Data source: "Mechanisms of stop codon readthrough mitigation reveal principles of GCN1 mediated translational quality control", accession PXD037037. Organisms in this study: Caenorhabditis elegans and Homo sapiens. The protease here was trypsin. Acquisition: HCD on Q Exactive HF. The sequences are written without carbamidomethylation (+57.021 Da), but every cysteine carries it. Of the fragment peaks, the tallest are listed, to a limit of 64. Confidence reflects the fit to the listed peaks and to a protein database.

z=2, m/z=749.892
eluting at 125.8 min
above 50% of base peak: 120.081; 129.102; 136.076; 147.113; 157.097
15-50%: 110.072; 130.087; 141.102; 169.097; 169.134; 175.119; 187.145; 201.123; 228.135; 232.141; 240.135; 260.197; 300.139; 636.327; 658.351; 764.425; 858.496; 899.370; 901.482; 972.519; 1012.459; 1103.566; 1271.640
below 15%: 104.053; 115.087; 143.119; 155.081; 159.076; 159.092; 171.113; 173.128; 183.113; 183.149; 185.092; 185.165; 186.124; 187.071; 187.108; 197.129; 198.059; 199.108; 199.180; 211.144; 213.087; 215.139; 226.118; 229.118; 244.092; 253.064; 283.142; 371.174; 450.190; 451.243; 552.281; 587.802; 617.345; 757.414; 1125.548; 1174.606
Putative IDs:
* GVAPAMAHFDELLK (0.99)
Chemical formula: C68H107N17O19S
Monoisotopic mass: 1497.7650 Da
Cleavages seen: 10 of 13
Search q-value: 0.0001
Taxon: Caenorhabditis elegans
Observed mass: 1497.769 Da
Peak assignments: 147.11 y1, 260.20 y2, 617.35 y5, 764.43 y6, 901.48 y7, 451.24 y7²⁺, 972.52 y8, 1103.57 y9, 552.28 y9²⁺, 1174.61 y10, 587.80 y10²⁺, 1271.64 y11, 636.33 y11²⁺, 157.10 b2, 228.14 b3, 130.09 y1-NH3, 129.10 a2, 141.10 internal-AP-CO, 143.12 internal-VA-CO, 169.10 internal-AP, 171.11 internal-VA, 240.14 internal-APA, 300.14 internal-PAM, 371.17 internal-APAM, 104.05 Imm-M, 110.07 Imm-H, 120.08 Imm-F